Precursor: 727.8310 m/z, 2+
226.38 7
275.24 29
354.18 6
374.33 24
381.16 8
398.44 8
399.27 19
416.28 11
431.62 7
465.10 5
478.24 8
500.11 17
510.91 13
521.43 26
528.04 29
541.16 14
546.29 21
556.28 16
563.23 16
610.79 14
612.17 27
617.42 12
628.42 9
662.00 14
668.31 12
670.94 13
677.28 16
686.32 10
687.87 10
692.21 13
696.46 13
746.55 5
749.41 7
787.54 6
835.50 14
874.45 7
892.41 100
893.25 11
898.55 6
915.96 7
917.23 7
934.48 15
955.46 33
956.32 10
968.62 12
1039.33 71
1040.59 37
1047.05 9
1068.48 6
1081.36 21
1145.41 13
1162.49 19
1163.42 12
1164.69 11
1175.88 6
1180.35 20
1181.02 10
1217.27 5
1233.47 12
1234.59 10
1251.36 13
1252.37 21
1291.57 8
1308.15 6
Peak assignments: 275.24 y3, 374.33 y4, 521.43 y5, 835.50 y8, 892.41 y9, 1039.33 y10, 416.28 b4, 563.23 b5, 749.41 b7, 934.48 b9, 1081.36 b10, 1180.35 b11, 874.45 y9-18, 399.27 b4-17, 546.29 b5-17, 917.23 b9-17, 1162.49 b11-18, 1233.47 b12-18, 1291.57 b13-17, 893.25 y9 iso1, 1163.42 b11-18 iso1
Sequences that fit:
  GDNEFGEGQFVAGK, 99%
PTMs: none
Error: +0.1 ppm
Intensity explained: 47%
Backbone bonds with an ion: 7 of 13
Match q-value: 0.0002
Protein match: ATP-dependent DNA helicase PcrA (pcrA, O34580)
Organism: Bacillus subtilis

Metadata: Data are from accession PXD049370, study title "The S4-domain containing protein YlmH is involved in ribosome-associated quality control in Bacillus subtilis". Sample: Bacillus subtilis subsp. subtilis str. 168. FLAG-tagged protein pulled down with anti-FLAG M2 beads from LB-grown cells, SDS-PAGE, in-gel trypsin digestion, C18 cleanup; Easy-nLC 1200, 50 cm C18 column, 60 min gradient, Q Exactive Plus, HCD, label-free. Conditions of this sample: strain: 168; material: cells; medium: LB; extract: anti-FLAG affinity pull-down, in-gel tryptic digest. Proteolysis was carried out with trypsin. MS/MS acquired on Q Exactive Plus. Fragment tolerance: 0.5 m/z.